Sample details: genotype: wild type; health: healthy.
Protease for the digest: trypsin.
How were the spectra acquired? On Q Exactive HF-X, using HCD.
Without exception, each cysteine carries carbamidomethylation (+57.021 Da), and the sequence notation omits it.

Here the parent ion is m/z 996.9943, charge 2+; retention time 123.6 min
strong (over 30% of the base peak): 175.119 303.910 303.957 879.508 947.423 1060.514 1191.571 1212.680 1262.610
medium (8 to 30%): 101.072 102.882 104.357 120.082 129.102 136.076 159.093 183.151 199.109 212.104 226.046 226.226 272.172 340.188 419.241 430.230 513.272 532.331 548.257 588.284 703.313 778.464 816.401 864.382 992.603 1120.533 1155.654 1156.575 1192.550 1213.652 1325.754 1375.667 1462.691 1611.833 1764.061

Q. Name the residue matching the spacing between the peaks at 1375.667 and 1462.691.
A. Gap of 87.024 observed, consistent with residue mass 87.032 for serine (S).

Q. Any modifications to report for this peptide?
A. No modification to report.

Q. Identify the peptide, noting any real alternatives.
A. TSQLTSLAMLMLDSYYR
Confidence in the match: 99%
Alternatives: n/a

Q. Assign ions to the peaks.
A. 1262.610 (y10), 1191.571 (y9), 1060.514 (y8), 175.119 (y1), 947.423 (y7), 136.076 (imm. Y), 101.072 (imm. Q), 588.284 (y4), 1462.691 (y12), 816.401 (y6), 1375.667 (y11), 513.272 (b5-H2O), 430.230 (b4), 703.313 (y5)
Likely interfering peptide: EPPLELKDTDAAVGDNIGYITFVLFPR (3+), giving 272.172 (y2), 419.241 (y3), 778.464 (y6), 879.508 (y7), 1155.654 (y9), 1212.680 (y10)